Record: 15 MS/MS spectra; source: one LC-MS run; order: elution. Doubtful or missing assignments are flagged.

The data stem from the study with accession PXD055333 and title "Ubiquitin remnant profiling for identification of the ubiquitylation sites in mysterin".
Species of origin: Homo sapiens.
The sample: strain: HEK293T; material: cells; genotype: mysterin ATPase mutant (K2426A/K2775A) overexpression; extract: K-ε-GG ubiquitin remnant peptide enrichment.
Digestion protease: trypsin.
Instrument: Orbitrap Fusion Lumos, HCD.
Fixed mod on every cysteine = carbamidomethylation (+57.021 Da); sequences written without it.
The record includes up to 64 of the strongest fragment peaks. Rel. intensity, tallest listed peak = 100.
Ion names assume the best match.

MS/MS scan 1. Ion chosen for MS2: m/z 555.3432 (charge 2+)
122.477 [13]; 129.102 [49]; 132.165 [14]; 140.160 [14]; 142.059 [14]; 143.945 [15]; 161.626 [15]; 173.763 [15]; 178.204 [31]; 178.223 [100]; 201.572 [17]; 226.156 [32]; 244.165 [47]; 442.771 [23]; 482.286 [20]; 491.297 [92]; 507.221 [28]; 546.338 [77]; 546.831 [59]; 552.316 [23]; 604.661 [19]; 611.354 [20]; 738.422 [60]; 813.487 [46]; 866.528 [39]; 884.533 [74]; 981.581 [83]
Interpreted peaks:
244.17: y2
813.49: y7
884.53: y8
442.77: y8(2+)
981.58: y9
491.30: y9(2+)
226.16: b2
738.42: b7
866.53: b8
482.29: b9(2+)
129.10: y1-H2O
546.34: precursor-H2O(2+)
546.83: precursor-NH3(2+)
Leading candidate: KPAGAAK[+114.0429]KPK
Posterior probability: 85%
Could also be: KPAGAAKK[+114.0429]PK (confidence 15%)
Same sequence; the site is what is uncertain.
Modifications: a diglycine remnant of ubiquitin on K7 | Molecular formula: C49H88N16O13 | Intensity explained: 68% | Bonds covered: 6 of 9

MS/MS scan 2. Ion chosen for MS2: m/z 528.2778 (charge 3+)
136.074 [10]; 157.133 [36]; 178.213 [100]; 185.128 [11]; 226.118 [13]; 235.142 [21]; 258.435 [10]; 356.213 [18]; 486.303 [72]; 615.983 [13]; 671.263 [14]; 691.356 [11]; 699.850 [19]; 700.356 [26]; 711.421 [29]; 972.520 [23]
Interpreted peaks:
486.30: y3
711.42: y5
356.21: y5(2+)
972.52: y8
699.85: y12(2+)
185.13: b2
235.14: y3-NH3(2+)
157.13: a2
226.12: internal-PQ
700.36: y12(2+) M+1
Leading candidate: ALPNNTSSSPQPK[+114.0429]K
Posterior probability: 85%
Could also be: ALPNNTSSSPQPKK[+114.0429] (confidence 5%)
Same sequence; the site is what is uncertain.
Modifications: a diglycine remnant of ubiquitin on K13 | Molecular formula: C66H111N21O24 | Intensity explained: 63% | Bonds covered: 4 of 13 | Organism: Homo sapiens

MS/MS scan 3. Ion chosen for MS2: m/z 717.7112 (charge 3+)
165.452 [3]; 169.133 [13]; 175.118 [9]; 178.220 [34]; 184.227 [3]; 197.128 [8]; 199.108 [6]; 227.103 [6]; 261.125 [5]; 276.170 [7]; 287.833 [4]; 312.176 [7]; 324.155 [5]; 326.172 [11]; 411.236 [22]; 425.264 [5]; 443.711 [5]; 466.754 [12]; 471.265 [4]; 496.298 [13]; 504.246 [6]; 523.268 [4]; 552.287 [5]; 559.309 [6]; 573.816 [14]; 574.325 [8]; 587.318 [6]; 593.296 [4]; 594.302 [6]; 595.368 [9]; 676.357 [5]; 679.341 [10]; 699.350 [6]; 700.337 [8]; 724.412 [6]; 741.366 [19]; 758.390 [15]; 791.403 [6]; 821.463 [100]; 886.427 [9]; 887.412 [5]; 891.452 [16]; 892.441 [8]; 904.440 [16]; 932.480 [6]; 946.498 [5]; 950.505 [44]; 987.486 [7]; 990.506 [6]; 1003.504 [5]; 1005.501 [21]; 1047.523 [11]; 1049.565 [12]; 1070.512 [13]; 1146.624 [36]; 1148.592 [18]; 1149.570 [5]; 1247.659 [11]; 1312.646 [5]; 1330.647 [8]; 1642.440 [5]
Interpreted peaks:
175.12: y1
312.18: y2
425.26: y3
496.30: y4
595.37: y5
724.41: y6
821.46: y7
411.24: y7(2+)
950.51: y8
1049.57: y9
1146.62: y10
573.82: y10(2+)
1247.66: y11
261.13: b2
504.25: b4
904.44: b7
1005.50: b8
1330.65: b11
932.48: y8-H2O
466.75: y8-H2O(2+)
886.43: b7-H2O
887.41: b7-NH3
987.49: b8-H2O
1312.65: b11-H2O
169.13: internal-PV-CO
197.13: internal-PV
199.11: internal-TP
227.10: internal-EP
276.17: internal-FK
326.17: internal-PVE
Leading candidate: [+42.0106]-AFKDTGK[+114.0429]TPVEPEVAIHR
Posterior probability: 98%
Could also be: none
Modifications: acetylation on the N-terminus and a diglycine remnant of ubiquitin on K7 | Molecular formula: C95H151N27O30 | Intensity explained: 63% | Bonds covered: 13 of 17 | Organism: Homo sapiens

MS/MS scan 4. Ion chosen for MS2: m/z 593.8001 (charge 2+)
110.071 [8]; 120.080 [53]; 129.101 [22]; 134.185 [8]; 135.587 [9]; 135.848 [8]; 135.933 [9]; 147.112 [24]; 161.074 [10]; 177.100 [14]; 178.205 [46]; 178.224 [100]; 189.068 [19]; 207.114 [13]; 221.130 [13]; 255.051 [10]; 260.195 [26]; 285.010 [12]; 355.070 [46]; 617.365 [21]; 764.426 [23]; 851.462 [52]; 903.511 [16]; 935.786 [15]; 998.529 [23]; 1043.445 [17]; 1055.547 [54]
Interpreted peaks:
147.11: y1
260.20: y2
617.37: y4
764.43: y5
851.46: y6
998.53: y7
1055.55: y8
189.07: b2
129.10: y1-H2O
161.07: a2
120.08: imm. F
Leading candidate: MGFSFK[+114.0429]DIK
Posterior probability: 99%
Could also be: none
Modifications: a diglycine remnant of ubiquitin on K6 | Molecular formula: C54H83N13O15S | Intensity explained: 49% | Bonds covered: 7 of 8 | Organism: Homo sapiens

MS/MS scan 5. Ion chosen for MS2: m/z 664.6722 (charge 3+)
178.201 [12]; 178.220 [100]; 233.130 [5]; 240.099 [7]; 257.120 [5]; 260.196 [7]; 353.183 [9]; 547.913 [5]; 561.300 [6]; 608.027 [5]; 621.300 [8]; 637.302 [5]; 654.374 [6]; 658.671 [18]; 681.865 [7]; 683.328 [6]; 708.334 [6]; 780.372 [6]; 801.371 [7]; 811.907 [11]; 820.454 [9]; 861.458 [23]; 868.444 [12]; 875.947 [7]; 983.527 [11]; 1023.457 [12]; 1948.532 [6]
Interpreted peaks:
260.20: y2
820.45: y7
983.53: y8
681.87: y10(2+)
811.91: y12(2+)
868.44: y13(2+)
257.12: b2
240.10: b2-NH3
353.18: b3-NH3
801.37: b12-H2O(2+)
658.67: precursor-H2O(3+)
Leading candidate: QQIMEK[+114.0429]HYGFNEILK
Posterior probability: 90%
Could also be: none
Modifications: a diglycine remnant of ubiquitin on K6 | Molecular formula: C89H138N24O26S | Intensity explained: 32% | Bonds covered: 6 of 14 | Organism: Homo sapiens

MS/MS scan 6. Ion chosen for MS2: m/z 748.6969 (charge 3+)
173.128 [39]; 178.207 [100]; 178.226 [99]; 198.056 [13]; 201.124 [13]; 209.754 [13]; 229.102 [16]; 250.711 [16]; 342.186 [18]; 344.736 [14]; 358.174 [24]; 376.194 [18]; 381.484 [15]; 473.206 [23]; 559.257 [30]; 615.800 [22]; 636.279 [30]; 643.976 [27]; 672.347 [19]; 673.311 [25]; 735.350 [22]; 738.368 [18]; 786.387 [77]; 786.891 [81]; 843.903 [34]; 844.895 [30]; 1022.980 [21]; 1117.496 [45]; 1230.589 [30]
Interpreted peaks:
376.19: y4
636.28: y6
735.35: y7
1117.50: y11
559.26: y11(2+)
1230.59: y12
615.80: y12(2+)
672.35: y13(2+)
786.39: y15(2+)
843.90: y16(2+)
201.12: b2
673.31: b5
173.13: a2
229.10: internal-PM
342.19: internal-PML
358.17: internal-DK[+114.0429]
786.89: y15(2+) M+1
Leading candidate: SLDK[+114.0429]DPMLLSGTHVMEGSGR
Posterior probability: 90%
Could also be: none
Modifications: a diglycine remnant of ubiquitin on K4 | Molecular formula: C92H154N28O33S2 | Intensity explained: 58% | Bonds covered: 9 of 19 | Organism: Homo sapiens

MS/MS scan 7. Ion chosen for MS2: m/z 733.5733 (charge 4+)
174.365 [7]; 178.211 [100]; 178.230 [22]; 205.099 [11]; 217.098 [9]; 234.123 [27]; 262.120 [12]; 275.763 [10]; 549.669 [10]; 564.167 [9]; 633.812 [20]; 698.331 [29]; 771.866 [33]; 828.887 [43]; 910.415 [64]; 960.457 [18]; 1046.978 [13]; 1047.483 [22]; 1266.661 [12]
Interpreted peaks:
633.81: y9(2+)
698.33: y10(2+)
771.87: y11(2+)
828.89: y12(2+)
910.42: y13(2+)
1046.98: y16(2+)
262.12: b2
234.12: a2
1047.48: y16(2+) M+1
Leading candidate: NFTMDTESSVYNFEGEDYREK[+114.0429]QK
Posterior probability: 60%
Could also be: NFTMDTESSVYNFEGEDYREKQK[+114.0429] (confidence 25%)
Same sequence; the site is what is uncertain.
Organism: Homo sapiens

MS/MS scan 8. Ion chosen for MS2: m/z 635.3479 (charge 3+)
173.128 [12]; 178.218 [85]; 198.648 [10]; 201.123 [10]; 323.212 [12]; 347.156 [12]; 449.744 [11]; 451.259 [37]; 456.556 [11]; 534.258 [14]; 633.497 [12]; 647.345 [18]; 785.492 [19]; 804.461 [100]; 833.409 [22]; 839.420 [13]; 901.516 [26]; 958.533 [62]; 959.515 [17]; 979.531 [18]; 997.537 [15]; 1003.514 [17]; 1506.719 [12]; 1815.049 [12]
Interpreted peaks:
804.46: y8
901.52: y9
451.26: y9(2+)
958.53: y10
833.41: b6
1003.51: b8
647.35: internal-IK[+114.0429]QY
Leading candidate: ADIK[+114.0429]QYIGPPSAAAIFK
Posterior probability: 90%
Could also be: none
Modifications: a diglycine remnant of ubiquitin on K4 | Molecular formula: C88H138N22O25 | Intensity explained: 49% | Bonds covered: 4 of 16 | Organism: Homo sapiens

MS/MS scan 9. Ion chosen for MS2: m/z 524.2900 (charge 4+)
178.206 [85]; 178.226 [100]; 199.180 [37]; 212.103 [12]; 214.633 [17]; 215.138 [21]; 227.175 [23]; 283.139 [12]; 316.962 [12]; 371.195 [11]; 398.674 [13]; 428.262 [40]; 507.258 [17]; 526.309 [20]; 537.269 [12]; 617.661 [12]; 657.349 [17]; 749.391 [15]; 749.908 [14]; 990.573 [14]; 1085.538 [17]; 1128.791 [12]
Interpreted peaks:
526.31: y4
657.35: y5
1085.54: y9
749.39: y12(2+)
227.18: b2
199.18: a2
371.20: internal-EIQ
Leading candidate: LLEIQGK[+114.0429]IEAVEMHLTR
Posterior probability: 90%
Could also be: none
Modifications: a diglycine remnant of ubiquitin on K7 | Molecular formula: C91H156N26O28S | Intensity explained: 26% | Bonds covered: 5 of 16 | Organism: Homo sapiens

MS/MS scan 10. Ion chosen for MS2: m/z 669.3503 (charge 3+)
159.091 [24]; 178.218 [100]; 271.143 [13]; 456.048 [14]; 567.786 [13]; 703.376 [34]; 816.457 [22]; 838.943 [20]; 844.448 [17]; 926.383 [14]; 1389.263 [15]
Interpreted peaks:
703.38: y6
816.46: y7
838.94: y14(2+)
159.09: imm. W
Leading candidate: SK[+114.0429]DEGWFLILGEVDKR
Posterior probability: 60%
Could also be: something else (confidence 40%)

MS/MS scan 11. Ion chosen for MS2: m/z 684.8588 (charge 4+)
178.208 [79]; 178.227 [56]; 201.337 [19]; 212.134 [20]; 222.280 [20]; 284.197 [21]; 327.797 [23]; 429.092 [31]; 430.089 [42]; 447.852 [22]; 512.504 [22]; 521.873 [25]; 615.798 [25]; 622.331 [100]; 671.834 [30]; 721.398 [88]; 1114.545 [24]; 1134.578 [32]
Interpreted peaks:
622.33: y5
721.40: y6
1114.55: b9
671.83: b11(2+)
Leading candidate: TKYDNLHLEDLFIGNK[+114.0429]VNVFSR
Posterior probability: 60%
Could also be: something else (confidence 40%)

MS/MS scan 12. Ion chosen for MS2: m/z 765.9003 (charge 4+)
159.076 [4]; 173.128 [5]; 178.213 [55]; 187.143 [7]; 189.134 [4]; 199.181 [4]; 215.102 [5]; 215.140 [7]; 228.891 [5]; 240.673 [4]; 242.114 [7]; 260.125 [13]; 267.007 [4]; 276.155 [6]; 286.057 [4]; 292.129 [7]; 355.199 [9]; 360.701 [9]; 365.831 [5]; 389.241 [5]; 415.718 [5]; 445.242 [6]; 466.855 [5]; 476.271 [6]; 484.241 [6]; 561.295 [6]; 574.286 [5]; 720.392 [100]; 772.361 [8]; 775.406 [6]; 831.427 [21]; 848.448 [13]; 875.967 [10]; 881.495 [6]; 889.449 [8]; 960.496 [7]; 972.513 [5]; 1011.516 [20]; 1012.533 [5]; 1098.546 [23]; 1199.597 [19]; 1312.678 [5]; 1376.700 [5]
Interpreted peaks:
276.16: y2
389.24: y3
476.27: y4
720.39: y6
360.70: y6(2+)
848.45: y7
1011.52: y8
1098.55: y9
1199.60: y10
1312.68: y11
159.08: b2
260.13: b3
831.43: y7-NH3
415.72: y7-H2O(2+)
242.11: b3-H2O
355.20: b4-H2O
484.24: b5-H2O
187.14: internal-TL-CO
215.14: internal-TL
292.13: internal-YQ
445.24: internal-PFSL
574.29: internal-PFSLE
Leading candidate: SATLETKPESK[+114.0429]YVSLITSYQPFSLEK
Posterior probability: 45%
Could also be: SATLETK[+114.0429]PESKYVSLITSYQPFSLEK (confidence 45%)
Same sequence; the site is what is uncertain.
Organism: Homo sapiens

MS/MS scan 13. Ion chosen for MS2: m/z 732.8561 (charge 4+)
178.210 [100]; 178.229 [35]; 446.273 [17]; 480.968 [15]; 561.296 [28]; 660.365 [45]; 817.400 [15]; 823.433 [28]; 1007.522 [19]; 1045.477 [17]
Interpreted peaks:
446.27: y4
561.30: y5
660.37: y6
823.43: y7
Leading candidate: SMK[+114.0429]FVDGLMIHSGDPVNYYVDTAVR
Posterior probability: 60%
Could also be: something else (confidence 40%)

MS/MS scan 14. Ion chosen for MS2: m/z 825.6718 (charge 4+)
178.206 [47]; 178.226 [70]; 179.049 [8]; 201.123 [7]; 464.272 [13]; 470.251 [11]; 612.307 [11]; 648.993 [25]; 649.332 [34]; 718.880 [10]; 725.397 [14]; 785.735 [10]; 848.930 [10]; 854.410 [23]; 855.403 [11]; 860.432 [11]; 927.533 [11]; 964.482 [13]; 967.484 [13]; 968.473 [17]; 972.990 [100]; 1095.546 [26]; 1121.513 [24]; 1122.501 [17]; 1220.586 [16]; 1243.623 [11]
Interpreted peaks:
860.43: y7
1121.51: y9
1220.59: y10
972.99: y16(2+)
648.99: y16(3+)
854.41: b7
967.48: b8
1095.55: b9
964.48: y16-NH3(2+)
201.12: internal-VT
612.31: internal-PGSQK[+114.0429]
725.40: internal-PGSQK[+114.0429]L
649.33: y16(3+) M+1
Leading candidate: VPIWDQDIQFLPGSQK[+114.0429]LVTCTGYHQVR
Posterior probability: 90%
Could also be: none
Modifications: a diglycine remnant of ubiquitin on K16 | Molecular formula: C148H227N41O43S | Intensity explained: 56% | Bonds covered: 7 of 26 | Organism: Homo sapiens

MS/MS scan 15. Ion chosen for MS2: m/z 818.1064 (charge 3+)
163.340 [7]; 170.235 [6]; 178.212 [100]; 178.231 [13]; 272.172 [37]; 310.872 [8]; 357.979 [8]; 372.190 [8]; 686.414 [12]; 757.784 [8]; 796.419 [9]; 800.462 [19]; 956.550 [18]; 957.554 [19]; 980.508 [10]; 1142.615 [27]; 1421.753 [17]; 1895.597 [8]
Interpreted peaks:
272.17: y2
686.41: y6
800.46: y7
956.55: y9
1142.62: y11
957.55: y9 M+1
Leading candidate: EENVK[+114.0429]AALIEVGEGVNLSTIPR
Posterior probability: 60%
Could also be: something else (confidence 40%)